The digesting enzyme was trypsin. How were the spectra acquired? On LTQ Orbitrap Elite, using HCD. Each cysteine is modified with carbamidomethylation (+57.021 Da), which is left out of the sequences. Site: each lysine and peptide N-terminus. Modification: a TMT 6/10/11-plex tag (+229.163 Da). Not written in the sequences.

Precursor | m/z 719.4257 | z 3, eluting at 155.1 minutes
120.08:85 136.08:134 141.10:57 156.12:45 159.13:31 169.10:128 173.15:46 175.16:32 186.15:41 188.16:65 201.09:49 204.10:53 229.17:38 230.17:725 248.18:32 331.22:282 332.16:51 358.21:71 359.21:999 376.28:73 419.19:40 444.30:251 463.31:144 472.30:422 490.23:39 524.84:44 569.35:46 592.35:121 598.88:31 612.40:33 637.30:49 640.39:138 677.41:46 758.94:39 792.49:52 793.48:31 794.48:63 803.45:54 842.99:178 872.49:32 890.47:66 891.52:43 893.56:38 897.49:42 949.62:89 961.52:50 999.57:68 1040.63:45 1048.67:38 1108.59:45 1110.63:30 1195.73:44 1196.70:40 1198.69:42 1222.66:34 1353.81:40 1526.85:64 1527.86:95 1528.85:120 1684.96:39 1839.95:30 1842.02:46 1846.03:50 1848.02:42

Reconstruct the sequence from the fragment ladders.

With m/z 719.4257 and charge 3+, the precursor has a neutral mass of 2155.255 Da.

Stepping through the y ions from the C-terminus, beginning from water plus a proton (19.018):
y1 376.28: +357.26 = K(+229.16)
y2 463.31: +87.03 = S
y3 592.35: +129.04 = E
y4 949.62: +357.27 = K(+229.16)
y5 1048.67: +99.05 = V
y6 1195.73: +147.06 = F
y8 1353.81: +158.08 = perhaps A + S, or G + T (order unknown)
y 1684.96: +331.15 = residues left unassigned
From the final y ion to the full peptide (MH+): 471.30 = perhaps E + L/I, after taking off the terminal +229.16 (order unknown)

b series, read from the N-terminus, beginning at a proton (1.007):
b1 359.21: +358.20 = E with the terminal +229.16
b2 472.30: +113.09 = L/I
b3 569.35: +97.05 = P
b4 640.39: +71.04 = A
b5 803.45: +163.06 = Y
b6 890.47: +87.02 = S
b7 961.52: +71.05 = A
b8 1108.59: +147.07 = F

Result: EIPAYSAFVKESK, 2155.250 Da (calculated). Note that the steps do not separate L from I.

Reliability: 99%
Fragment annotation:
359.21 b1
230.17 whole tag
472.30 b2
331.22 a1
444.30 a2
842.99 y11++
463.31 y2
640.39 b4
136.08 imm Y
169.10 int PA
592.35 y3
949.62 y4
120.08 imm F
376.28 y1
890.47 b6
141.10 int PA-CO
803.45 b5
332.16 int PAY
961.52 b7
637.30 int PAYSAF
677.41 y8++
569.35 b3
1108.59 b8
1195.73 y6
524.84 y5++
419.19 int PAYS
1353.81 y8
1684.96 y11
490.23 int PAYSA
758.94 y9++
1048.67 y5